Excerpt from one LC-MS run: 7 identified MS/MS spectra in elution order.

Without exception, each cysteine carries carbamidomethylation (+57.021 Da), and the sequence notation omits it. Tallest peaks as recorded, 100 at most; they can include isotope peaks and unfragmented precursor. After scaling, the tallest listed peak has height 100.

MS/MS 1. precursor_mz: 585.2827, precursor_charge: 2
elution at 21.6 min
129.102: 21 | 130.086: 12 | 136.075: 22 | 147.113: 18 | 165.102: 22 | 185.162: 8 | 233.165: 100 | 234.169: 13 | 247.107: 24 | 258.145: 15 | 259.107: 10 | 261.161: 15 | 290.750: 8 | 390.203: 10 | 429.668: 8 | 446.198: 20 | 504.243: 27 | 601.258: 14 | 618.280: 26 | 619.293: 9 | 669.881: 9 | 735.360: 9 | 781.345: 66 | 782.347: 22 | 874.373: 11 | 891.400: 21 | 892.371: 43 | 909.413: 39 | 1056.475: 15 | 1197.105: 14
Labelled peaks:
147.11: y1
390.20: y3
504.24: y4
618.28: y5
781.35: y6
909.41: y7
1056.48: y8
261.16: b2
129.10: y1-H2O
130.09: y1-NH3
258.15: y2-H2O
601.26: y5-NH3
891.40: y7-H2O
892.37: y7-NH3
446.20: y7-H2O(2+)
233.17: a2
136.08: imm(Y)
234.17: a2 13C
782.35: y6 13C
Interpretation: LFQYNNNEK
Chance of being right: 99%

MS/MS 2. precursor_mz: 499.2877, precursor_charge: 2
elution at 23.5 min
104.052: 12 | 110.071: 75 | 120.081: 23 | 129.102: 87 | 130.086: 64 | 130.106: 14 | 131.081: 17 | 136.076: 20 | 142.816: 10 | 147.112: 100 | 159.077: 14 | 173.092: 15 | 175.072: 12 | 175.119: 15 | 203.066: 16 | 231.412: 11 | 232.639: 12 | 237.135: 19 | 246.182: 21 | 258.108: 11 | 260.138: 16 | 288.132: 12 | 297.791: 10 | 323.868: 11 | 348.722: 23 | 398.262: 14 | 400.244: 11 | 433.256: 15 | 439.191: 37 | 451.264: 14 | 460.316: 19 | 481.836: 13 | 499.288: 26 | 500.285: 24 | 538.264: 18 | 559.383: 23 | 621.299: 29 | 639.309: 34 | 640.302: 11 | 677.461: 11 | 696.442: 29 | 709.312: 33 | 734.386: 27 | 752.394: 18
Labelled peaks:
147.11: y1
246.18: y2
460.32: y4
559.38: y5
696.44: y6
348.72: y6(2+)
398.26: y7(2+)
203.07: b2
439.19: b4
538.26: b5
639.31: b6
752.39: b7
129.10: y1-H2O
130.09: y1-NH3
433.26: y8-NH3(2+)
621.30: b6-H2O
734.39: b7-H2O
175.07: a2
499.29: prec(2+)
237.14: internal VH
451.26: internal HVTL
110.07: imm(H)
130.11: y1-H2O 13C
Interpretation: DSVHVTLVK
Chance of being right: 99%

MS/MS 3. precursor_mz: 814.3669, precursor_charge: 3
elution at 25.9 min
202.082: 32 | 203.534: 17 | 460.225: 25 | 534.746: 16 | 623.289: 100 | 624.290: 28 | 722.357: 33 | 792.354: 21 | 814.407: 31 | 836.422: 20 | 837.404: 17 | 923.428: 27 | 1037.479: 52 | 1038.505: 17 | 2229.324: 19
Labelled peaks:
460.23: y4
623.29: y5
722.36: y6
923.43: y8
1037.48: y9
202.08: b2
792.35: b7
624.29: y5 13C
Interpretation: SNKNSFNYTSNFNSNVYNGNR
Chance of being right: 90%

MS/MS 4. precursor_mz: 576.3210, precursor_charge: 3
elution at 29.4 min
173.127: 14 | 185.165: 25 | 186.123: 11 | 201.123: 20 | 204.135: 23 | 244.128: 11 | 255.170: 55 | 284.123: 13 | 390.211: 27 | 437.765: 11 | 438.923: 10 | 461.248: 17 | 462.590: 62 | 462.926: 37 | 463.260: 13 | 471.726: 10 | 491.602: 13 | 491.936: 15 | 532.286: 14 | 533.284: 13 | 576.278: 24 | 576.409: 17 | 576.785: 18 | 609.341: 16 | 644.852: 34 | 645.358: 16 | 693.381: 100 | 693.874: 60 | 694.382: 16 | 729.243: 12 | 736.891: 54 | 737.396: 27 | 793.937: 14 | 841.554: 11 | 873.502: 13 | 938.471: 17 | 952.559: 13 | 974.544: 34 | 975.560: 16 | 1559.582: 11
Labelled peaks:
204.14: y2
390.21: y3
461.25: y4
532.29: y5
873.50: y8
974.54: y9
609.34: y11(2+)
644.85: y12(2+)
693.38: y13(2+)
462.59: y13(3+)
736.89: y14(2+)
491.60: y14(3+)
255.17: b2
186.12: y2-H2O
173.13: internal LS-CO
201.12: internal LS
244.13: internal DK
284.12: internal PAD
462.93: y13(3+) 13C
463.26: y13(3+) 13C2
491.94: y14(3+) 13C
645.36: y12(2+) 13C
737.40: y14(2+) 13C
Interpretation: (ac)-VLSPADKTNVKAAWGK
Chance of being right: 99%

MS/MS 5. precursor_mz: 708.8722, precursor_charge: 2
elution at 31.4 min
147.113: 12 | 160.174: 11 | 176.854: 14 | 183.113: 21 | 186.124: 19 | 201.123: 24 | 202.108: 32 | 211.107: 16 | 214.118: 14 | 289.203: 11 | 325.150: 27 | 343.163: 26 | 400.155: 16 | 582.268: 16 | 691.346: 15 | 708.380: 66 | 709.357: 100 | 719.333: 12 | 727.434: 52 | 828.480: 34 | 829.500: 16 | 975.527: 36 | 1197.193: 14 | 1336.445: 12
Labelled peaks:
147.11: y1
727.43: y6
828.48: y7
975.53: y8
343.16: b3
211.11: b2-H2O
325.15: b3-H2O
201.12: a2
186.12: internal VN-CO
214.12: internal VN
Interpretation: EVNVM(ox)TPEQILK
Chance of being right: 90%

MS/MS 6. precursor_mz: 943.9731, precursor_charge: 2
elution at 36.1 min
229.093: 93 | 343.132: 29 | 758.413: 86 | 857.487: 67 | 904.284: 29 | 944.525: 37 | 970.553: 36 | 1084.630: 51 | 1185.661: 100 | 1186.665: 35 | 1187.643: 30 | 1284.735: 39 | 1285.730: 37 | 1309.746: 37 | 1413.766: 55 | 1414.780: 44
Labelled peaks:
758.41: y6
857.49: y7
970.55: y8
1084.63: y9
1185.66: y10
1284.74: y11
1413.77: y12
229.09: b2
343.13: b3
1186.67: y10 13C
1285.73: y11 13C
1414.78: y12 13C
Interpretation: NNNMEVTNLVVENIQR
Chance of being right: 99%

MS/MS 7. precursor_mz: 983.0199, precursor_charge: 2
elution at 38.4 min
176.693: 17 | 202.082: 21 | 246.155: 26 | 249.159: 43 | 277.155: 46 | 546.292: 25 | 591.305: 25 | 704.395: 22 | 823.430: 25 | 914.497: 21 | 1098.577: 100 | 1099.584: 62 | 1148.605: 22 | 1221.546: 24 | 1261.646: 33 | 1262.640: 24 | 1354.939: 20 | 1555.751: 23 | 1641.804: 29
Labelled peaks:
914.50: y8
1098.58: y10
1261.65: y11
277.16: b2
591.31: b5
704.40: b6
1148.61: b10
249.16: a2
202.08: internal SN
1099.58: y10 13C
1262.64: y11 13C
Interpretation: LYLSNLYPSPSINNIEK
Chance of being right: 90%

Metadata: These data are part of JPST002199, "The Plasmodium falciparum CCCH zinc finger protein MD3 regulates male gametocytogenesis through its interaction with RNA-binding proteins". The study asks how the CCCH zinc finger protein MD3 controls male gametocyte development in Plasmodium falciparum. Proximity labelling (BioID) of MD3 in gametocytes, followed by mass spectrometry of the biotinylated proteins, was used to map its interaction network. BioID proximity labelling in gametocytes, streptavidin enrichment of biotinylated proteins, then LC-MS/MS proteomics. Recorded for this sample: organism: Plasmodium falciparum. The protease here was trypsin. Ions fragmented via HCD.